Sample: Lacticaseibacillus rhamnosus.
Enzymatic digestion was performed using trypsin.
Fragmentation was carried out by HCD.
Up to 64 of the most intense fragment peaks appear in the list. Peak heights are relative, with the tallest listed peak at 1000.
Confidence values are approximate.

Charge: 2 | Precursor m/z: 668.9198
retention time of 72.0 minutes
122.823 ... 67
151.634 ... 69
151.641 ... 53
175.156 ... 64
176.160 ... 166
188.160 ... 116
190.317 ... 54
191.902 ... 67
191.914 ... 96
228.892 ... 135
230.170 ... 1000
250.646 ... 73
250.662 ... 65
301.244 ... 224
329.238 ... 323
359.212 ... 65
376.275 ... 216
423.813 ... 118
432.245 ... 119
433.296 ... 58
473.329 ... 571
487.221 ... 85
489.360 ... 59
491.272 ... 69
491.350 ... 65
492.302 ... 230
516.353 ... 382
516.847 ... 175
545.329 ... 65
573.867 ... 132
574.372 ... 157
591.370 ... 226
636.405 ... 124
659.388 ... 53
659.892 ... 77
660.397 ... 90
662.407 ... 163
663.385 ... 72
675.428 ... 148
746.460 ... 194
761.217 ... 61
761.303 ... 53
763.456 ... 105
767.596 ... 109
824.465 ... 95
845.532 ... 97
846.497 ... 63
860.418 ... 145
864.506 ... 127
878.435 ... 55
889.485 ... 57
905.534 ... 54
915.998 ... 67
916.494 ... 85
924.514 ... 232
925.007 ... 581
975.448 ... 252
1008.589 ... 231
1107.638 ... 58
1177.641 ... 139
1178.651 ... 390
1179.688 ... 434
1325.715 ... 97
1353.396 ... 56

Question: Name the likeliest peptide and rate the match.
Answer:
1. (tmt)-VYVATTPK(tmt)	99%

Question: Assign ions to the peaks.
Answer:
230.170 → cleaved tag
473.329 → y2
329.238 → b1
1008.589 → y7
492.302 → b2
591.370 → b3
301.244 → a1
376.275 → y1
746.460 → y5
662.407 → b4
574.372 → y3
675.428 → y4
864.506 → b6
763.456 → b5
845.532 → y6
660.397 → p-NH3²⁺
846.497 → b6-H2O